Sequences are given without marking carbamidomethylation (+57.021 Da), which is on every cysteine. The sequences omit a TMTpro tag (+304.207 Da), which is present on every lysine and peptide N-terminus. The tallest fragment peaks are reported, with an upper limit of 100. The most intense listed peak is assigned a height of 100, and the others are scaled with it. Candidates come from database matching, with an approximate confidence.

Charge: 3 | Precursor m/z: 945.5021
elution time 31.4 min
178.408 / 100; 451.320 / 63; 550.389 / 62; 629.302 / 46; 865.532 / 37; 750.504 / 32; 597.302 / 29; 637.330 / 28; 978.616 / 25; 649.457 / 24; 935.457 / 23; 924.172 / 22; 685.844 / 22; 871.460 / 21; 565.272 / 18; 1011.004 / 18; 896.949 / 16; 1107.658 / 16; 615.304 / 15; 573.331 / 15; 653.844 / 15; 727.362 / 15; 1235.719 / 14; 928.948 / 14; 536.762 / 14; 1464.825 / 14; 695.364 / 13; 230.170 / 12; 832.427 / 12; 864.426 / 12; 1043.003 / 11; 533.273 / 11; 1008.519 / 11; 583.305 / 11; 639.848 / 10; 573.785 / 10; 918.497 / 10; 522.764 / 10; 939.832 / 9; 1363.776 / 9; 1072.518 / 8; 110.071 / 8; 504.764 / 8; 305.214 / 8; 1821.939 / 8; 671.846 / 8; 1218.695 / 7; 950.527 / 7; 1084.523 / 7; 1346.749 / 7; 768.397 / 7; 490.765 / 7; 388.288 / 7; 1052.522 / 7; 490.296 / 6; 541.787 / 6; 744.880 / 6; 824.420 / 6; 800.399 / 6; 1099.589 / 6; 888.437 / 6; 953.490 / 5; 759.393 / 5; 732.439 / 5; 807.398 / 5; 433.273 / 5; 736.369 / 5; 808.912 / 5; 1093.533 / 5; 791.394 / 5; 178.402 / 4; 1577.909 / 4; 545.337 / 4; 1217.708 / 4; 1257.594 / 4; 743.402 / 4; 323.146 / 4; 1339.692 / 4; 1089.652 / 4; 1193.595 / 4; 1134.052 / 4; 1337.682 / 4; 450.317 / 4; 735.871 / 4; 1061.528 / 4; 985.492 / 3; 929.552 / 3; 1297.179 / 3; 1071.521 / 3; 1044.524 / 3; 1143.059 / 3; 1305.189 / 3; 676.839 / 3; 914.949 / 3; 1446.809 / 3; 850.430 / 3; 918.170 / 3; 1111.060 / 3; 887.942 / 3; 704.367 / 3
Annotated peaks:
y1 +K	451.320
y2 +V	550.389
y3 +V	649.457
y4 +T	750.504
y5 +D	865.532
y6 +L	978.616
y7 +E	1107.658
y8 +Q	1235.719
y9 +Q	1363.776
y10 +T	1464.825
y11 +I	1577.909
y14^2 +HGQ	950.527
y17^2 +P(ox)GQ	1099.589
b2 +GA	433.273
b3 +G	490.296
b4 +M(ox)	637.330
b6 +P(ox)G	807.398
b7 +Q	935.457
b8 +H	1072.518
b8^2	536.762
b9^2 +G	565.272
b10 +Q	1257.594
b10^2	629.302
b11^2 +I	685.844
b12^2 +T	736.369
b13^2 +Q	800.399
b14^2 +Q	864.426
b15^2 +E	928.948
b16^2 +L	985.492
b17^2 +D	1043.003
b18^2 +T	1093.533
b19^2 +V	1143.059
y7-H2O	1089.652
y8-H2O	1217.708
y8-NH3	1218.695
y9-NH3	1346.749
y10-H2O	1446.809
b4-CH4SO	573.331
b6-CH4SO	743.402
b7-CH4SO	871.460
b8-CH4SO	1008.519
b10-CH4SO	1193.595
b11-H2O^2	676.839
b12-H2O^2	727.362
b13-H2O^2	791.394
b18-H2O^2	1084.523
b19-H2O^2	1134.052
a8	1044.524
precursor-CH4SO^3	924.172
precursor-NH3^3	939.832
internal-GQH	323.146
imm(H)	110.071
intact tag	305.214
Proposed peptides:
- GAGM(ox)P(ox)GQHGQITQQELDTVVK	0.75

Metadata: Sample organism: Homo sapiens. The digesting enzyme was trypsin. The peptide ions were fragmented by HCD; the mass spectrometer was Orbitrap Fusion Lumos.